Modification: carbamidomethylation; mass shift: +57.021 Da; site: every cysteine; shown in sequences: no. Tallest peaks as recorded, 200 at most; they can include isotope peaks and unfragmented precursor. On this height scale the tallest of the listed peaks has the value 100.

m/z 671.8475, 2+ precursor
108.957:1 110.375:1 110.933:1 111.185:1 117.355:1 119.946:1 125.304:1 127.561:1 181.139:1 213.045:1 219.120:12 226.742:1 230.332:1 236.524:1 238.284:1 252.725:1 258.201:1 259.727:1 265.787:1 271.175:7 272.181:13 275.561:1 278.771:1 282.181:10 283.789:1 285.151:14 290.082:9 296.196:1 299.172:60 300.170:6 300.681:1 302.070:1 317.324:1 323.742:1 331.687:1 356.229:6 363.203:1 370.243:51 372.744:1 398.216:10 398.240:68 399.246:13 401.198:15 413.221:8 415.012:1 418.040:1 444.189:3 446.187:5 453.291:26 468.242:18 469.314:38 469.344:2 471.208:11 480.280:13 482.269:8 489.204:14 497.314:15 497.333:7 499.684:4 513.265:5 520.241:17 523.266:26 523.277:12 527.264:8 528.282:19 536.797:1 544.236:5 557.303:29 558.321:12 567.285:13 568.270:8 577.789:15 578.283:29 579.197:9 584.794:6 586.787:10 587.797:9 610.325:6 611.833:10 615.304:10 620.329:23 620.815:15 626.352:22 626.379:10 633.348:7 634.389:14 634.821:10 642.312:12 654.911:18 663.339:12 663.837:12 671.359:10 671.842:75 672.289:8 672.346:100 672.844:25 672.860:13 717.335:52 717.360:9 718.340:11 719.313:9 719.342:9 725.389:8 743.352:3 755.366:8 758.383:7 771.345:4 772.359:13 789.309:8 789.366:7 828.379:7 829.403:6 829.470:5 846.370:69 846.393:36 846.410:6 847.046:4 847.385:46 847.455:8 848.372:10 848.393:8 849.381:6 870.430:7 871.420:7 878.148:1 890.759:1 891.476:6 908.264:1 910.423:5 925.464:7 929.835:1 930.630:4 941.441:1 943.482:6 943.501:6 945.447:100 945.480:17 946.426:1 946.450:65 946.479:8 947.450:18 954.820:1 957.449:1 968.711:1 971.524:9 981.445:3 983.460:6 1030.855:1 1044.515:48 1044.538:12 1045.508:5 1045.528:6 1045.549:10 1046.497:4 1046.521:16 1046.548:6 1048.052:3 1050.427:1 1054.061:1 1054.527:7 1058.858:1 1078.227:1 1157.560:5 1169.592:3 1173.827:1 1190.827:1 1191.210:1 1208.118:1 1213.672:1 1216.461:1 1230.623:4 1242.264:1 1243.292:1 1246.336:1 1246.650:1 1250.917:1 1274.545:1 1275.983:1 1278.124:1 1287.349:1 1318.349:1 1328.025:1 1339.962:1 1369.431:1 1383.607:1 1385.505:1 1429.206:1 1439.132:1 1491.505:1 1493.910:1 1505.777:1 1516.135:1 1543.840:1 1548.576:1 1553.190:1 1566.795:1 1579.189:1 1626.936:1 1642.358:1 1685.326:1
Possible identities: {"LGQVVECRPEVG": 0.99}
Calculated monoisotopic mass: 1341.6711 Da
Error: +7.0 ppm
Measured neutral mass: 1341.680 Da
Termini: one end was not made by the enzyme
Order not fixed by the main ion series: R8-E10, V11-G12
Peak assignments: 271.18 a3 | 290.08 EC internal | 299.17 b3 | 370.24 a4 | 398.24 b4 | 399.25 b4 13C | 469.31 a5 | 480.28 b5-NH3 | 482.27 RPEV internal | 497.31 b5 | 557.30 y5 | 577.79 y10-H2O(2+) | 578.28 y10-NH3(2+) | 584.79 b10(2+) | 586.79 y10(2+) | 615.30 y11(2+) | 626.35 b6 | 671.84 parent(2+) | 672.35 parent(2+) 13C | 672.84 parent(2+) 13C2 | 717.34 y6 | 718.34 y6 13C | 719.34 y6 13C2 | 846.37 y7 | 925.46 b8-NH3 | 945.45 y8 | 946.45 y8 13C | 947.45 y8 13C2 | 1044.52 y9

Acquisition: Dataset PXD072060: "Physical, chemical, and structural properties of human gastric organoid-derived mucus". Species listed for the study: Homo sapiens and Sus scrofa domesticus. The proteins had been digested by trypsin. Instrument used: Bruker Daltonics timsTOF series.